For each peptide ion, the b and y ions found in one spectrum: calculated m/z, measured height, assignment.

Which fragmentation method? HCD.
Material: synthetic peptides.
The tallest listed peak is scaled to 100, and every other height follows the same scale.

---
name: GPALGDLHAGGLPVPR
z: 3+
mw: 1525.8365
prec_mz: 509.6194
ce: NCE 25
ms2:
- [155.081, 24, "b2"]
- [175.119, 1, "y1"]
- [226.119, 33, "b3"]
- [234.650, 5, "y4²⁺"]
- [272.172, 3, "y2"]
- [339.203, 11, "b4"]
- [371.240, 1, "y3"]
- [381.201, 3, "b8²⁺"]
- [396.224, 2, "b5"]
- [416.719, 1, "b9²⁺"]
- [445.230, 1, "b10²⁺"]
- [452.262, 8, "y9²⁺"]
- [468.293, 15, "y4"]
- [473.741, 2, "b11²⁺"]
- [508.804, 19, "y10²⁺"]
- [511.251, 2, "b6"]
- [530.283, 2, "b12²⁺"]
- [566.317, 7, "y11²⁺"]
- [581.377, 1, "y5"]
- [594.828, 100, "y12²⁺"]
- [638.398, 2, "y6"]
- [651.370, 59, "y13²⁺"]
- [686.888, 70, "y14²⁺"]
- [695.420, 9, "y7"]
- [761.394, 1, "b8"]
- [766.457, 9, "y8"]
- [903.516, 2, "y9"]
- [946.474, 1, "b11"]
- [1059.558, 1, "b12"]

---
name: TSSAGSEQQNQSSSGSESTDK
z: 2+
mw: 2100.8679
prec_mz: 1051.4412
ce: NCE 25
ms2:
- [262.140, 33, "y2"]
- [450.219, 31, "y4"]
- [579.262, 32, "y5"]
- [723.316, 72, "y7"]
- [748.311, 40, "b8"]
- [810.348, 73, "y8"]
- [878.367, 62, "y17²⁺"]
- [897.380, 46, "y9"]
- [913.885, 77, "y18²⁺"]
- [957.401, 78, "y19²⁺"]
- [984.412, 92, "y10"]
- [1226.513, 100, "y12"]
- [1354.572, 55, "y13"]
- [1482.630, 44, "y14"]

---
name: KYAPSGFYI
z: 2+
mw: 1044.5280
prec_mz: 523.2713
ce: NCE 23
ms2:
- [132.102, 40, "y1"]
- [292.166, 2, "b2"]
- [295.165, 42, "y2"]
- [363.203, 14, "b3"]
- [376.192, 5, "b7²⁺"]
- [442.234, 1, "y3"]
- [457.724, 7, "b8²⁺"]
- [499.255, 1, "y4"]
- [547.287, 2, "b5"]
- [586.287, 1, "y5"]
- [604.309, 12, "b6"]
- [683.340, 19, "y6"]
- [751.377, 100, "b7"]
- [754.377, 3, "y7"]
- [914.441, 76, "b8"]

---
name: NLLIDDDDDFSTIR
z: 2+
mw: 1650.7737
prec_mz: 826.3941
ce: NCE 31
ms2:
- [175.119, 22, "y1"]
- [228.134, 61, "b2"]
- [341.218, 57, "b3"]
- [623.351, 25, "y5"]
- [738.378, 12, "y6"]
- [968.432, 18, "y8"]
- [1083.459, 25, "y9"]
- [1198.486, 100, "y10"]
- [1311.570, 65, "y11"]
- [1424.654, 25, "y12"]

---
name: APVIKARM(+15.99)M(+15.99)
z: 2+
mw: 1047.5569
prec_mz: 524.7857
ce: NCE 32
ms2:
- [166.053, 48, "y1"]
- [169.097, 73, "b2"]
- [268.166, 83, "b3"]
- [334.665, 8, "y5²⁺"]
- [381.250, 28, "b4"]
- [391.207, 18, "y6²⁺"]
- [440.741, 14, "y7²⁺"]
- [442.263, 4, "b8²⁺"]
- [469.190, 7, "y3"]
- [489.267, 100, "y8²⁺"]
- [540.227, 48, "y4"]
- [580.382, 5, "b6"]
- [668.322, 86, "y5"]
- [781.406, 72, "y6"]
- [880.474, 35, "y7"]

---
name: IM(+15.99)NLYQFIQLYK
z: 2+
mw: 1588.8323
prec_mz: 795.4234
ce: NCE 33
ms2:
- [147.113, 21, "y1"]
- [261.127, 69, "b2"]
- [310.176, 38, "y2"]
- [375.170, 100, "b3"]
- [423.260, 24, "y3"]
- [488.254, 24, "b4"]
- [551.319, 38, "y4"]
- [651.317, 4, "b5"]
- [664.403, 23, "y5"]
- [738.881, 1, "y11²⁺"]
- [811.471, 34, "y6"]
- [926.444, 5, "b7"]
- [939.530, 31, "y7"]
- [1039.528, 2, "b8"]
- [1102.593, 65, "y8"]
- [1167.587, 2, "b9"]
- [1215.677, 15, "y9"]
- [1280.671, 1, "b10"]
- [1329.720, 43, "y10"]
- [1476.755, 2, "y11"]

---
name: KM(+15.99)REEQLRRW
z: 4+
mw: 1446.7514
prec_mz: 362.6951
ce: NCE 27
ms2:
- [205.097, 1, "y1"]
- [315.695, 2, "y4²⁺"]
- [345.666, 1, "b5²⁺"]
- [361.198, 2, "y2"]
- [363.194, 58, "b8³⁺"]
- [379.725, 8, "y5²⁺"]
- [391.548, 30, "y8³⁺"]
- [415.228, 1, "b9³⁺"]
- [440.559, 100, "y9³⁺"]
- [444.246, 8, "y6²⁺"]
- [466.237, 3, "b7²⁺"]
- [508.767, 6, "y7²⁺"]